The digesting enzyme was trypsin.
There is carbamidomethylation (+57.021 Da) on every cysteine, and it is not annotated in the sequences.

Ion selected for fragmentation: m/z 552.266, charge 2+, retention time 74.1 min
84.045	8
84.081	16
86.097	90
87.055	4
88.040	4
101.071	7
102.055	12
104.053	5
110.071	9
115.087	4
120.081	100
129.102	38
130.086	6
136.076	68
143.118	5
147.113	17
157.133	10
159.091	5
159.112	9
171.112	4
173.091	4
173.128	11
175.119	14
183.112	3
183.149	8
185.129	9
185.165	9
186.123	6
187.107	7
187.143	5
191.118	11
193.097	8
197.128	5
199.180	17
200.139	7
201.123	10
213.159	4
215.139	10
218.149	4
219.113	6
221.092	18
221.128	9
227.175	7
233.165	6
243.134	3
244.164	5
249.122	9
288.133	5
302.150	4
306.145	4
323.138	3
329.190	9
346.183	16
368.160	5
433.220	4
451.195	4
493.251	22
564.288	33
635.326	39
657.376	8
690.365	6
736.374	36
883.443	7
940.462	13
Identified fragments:
120.081  imm. F
136.076  imm. Y
173.091  TA internal
175.119  y1
191.118  AF-28 internal
193.097  a2
219.113  AF internal
221.092  b2
221.128  FT-28 internal
249.122  FT internal
288.133  GFT-18 internal
306.145  GFT internal
346.183  y4
368.160  b3
433.220  y9-18^2+
451.195  b4-18
493.251  y5
564.288  y6
635.326  y7
736.374  y8
883.443  y9
940.462  y10
Peptide call: YGFTAAFGGGR
Match probability: 0.99
Chemical formula: C51H70N14O14
Monoisotopic mass: 1102.5196 Da
Share of listed intensity explained: 51%
Backbone bonds with an ion: 8 of 10
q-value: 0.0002
Order taken from the database: none